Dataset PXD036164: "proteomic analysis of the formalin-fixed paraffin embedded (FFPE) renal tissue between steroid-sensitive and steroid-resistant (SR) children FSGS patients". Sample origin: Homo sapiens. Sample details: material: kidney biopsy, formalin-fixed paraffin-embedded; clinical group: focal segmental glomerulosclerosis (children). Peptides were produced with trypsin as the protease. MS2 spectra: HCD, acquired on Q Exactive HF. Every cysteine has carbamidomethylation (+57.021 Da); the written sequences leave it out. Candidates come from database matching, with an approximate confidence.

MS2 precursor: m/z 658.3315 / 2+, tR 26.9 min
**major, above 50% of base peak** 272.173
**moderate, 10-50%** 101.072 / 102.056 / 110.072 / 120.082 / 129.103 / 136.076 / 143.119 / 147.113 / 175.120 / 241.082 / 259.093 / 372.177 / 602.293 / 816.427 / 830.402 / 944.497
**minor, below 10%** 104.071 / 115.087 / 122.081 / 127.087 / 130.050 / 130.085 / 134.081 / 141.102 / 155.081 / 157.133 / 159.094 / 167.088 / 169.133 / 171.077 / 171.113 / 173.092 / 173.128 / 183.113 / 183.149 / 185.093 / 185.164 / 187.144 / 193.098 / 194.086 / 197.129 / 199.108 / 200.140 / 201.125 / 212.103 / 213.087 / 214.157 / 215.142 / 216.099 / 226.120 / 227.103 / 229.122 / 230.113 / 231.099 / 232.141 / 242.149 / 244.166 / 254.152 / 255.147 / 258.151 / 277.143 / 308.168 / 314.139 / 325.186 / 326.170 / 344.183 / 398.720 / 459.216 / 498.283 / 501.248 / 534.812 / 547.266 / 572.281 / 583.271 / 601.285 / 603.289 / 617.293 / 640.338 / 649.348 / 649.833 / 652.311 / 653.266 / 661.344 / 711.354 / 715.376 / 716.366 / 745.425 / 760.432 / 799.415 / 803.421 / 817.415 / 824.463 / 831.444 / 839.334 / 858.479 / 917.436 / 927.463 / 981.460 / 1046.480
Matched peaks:
y(1) +R	175.12
y(2) +P	272.17
y(4) +ND	501.25
y(5) +T	602.29
y(6) +I	715.38
y(7) +T	816.43
b(1) +[Formyl]-T	130.05
b(2) +E	259.09
b(3) +L	372.18
b(5) +QT	601.29
y(2)-NH3	255.15
y(8)-NH3	927.46
b(2)-H2O	241.08
b(5)-H2O	583.27
a(1)	102.06
a(2)	231.10
a(3)	344.18
Q immonium	101.07
First choice: [Formyl]-TELQTITNDPR - 0.90
PTMs: formylation on the N-terminus
Molecular formula: C54H90N16O22
Calculated mass: 1314.6416 Da
Mass error: +5.2 ppm
Bonds covered: 9 of 10
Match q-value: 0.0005
Protein match: Collagen alpha-3(VI) chain (COL6A3, P12111)
Position in protein: 1581-1591
Organism: Homo sapiens
Stretches of unproven order: N8-D9